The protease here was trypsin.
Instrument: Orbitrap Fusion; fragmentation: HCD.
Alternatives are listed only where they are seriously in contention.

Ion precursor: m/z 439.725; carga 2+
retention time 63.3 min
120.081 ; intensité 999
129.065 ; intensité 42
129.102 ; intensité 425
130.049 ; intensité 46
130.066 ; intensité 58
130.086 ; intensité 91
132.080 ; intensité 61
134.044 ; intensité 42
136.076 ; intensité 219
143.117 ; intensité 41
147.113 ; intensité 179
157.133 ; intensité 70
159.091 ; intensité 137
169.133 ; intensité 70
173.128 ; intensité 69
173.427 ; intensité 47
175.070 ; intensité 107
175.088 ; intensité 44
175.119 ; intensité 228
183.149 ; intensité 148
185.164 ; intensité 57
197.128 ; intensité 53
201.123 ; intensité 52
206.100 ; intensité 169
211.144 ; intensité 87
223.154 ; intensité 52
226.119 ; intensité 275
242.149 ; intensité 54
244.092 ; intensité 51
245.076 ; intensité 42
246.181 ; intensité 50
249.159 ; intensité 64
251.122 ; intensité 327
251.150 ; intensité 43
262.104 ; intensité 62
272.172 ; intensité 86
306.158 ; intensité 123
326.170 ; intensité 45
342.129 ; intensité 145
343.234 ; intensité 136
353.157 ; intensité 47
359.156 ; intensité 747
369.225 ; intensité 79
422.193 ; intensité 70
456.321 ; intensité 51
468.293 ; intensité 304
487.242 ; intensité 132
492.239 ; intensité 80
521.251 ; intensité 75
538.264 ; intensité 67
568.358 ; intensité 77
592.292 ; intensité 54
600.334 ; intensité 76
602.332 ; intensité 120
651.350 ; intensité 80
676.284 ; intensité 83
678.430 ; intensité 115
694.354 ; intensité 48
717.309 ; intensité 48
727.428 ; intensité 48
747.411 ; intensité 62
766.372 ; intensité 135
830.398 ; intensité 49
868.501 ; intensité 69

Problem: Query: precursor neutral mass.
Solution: Neutral mass = 2 × (m/z − 1.00728) = 877.435 Da.

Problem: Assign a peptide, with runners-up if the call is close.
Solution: MFLKPQD
Match confidence: near certain

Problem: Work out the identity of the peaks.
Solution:
ion	m/z
imm F	120.08
y1	134.04
y2-H2O	244.09
y2-NH3	245.08
a2	251.12
y2	262.10
y3-NH3	342.13
y3	359.16
y5	600.33
y6	747.41

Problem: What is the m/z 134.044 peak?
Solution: That's y1 at m/z 134.044, in other words the last residue (D), charge 1+.